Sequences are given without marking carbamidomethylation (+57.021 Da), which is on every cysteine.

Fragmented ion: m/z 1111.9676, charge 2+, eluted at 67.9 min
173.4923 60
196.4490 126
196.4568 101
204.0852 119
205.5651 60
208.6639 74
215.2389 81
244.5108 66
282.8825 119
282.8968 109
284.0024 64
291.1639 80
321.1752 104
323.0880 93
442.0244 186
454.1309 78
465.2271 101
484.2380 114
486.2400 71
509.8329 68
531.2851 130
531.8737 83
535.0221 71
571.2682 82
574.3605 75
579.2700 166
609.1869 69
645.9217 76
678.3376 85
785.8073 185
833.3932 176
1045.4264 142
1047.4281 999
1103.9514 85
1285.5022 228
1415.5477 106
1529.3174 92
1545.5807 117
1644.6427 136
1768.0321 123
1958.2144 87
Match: (pyro)-QAQQERDEMADEMVNSSSGK (90%)
Mass error: -0.4 ppm | Cleavages seen: 5 of 19 | Protein's organism: Sparus aurata | Precursor neutral mass: 2221.921 Da | Stretches of unproven order: Q1-D11, E12-M13, S18-K20
Fragment assignments: 291.1639 y3, 465.2271 y5, 579.2700 y6, 678.3376 y7, 1285.5022 b11, 1545.5807 b13, 1644.6427 b14

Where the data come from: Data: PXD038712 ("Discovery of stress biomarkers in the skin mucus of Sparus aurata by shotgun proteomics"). Biological source: Sparus aurata. Sample conditions: material: skin mucus; treatment: hypoxia. Proteins were digested with trypsin. Instrument of acquisition: Q Exactive.